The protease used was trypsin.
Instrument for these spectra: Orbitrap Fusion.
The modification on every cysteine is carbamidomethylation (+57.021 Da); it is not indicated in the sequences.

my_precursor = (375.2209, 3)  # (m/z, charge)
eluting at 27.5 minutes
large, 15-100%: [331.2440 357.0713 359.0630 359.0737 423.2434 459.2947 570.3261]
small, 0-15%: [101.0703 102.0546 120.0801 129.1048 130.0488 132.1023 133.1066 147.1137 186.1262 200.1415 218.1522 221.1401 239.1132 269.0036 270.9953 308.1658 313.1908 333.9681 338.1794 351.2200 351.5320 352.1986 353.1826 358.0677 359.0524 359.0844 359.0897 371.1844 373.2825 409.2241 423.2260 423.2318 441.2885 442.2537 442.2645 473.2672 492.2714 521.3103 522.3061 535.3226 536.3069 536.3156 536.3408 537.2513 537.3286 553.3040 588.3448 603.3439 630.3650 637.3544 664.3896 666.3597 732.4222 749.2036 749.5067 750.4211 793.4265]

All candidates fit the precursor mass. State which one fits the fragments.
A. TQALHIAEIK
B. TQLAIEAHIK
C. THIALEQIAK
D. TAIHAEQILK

C, peptide THIALEQIAK.

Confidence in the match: 99%
Explained peaks: 147.1137: y1, 218.1522: y2, 459.2947: y4, 588.3448: y5, 351.2200: y6²⁺, 239.1132: b2, 352.1986: b3, 423.2318: b4, 536.3156: b5, 793.4265: b7, 200.1415: y2-H2O, 442.2645: y4-NH3, 570.3261: y5-H2O, 313.1908: int QIA, 101.0703: Imm-Q, 102.0546: Imm-E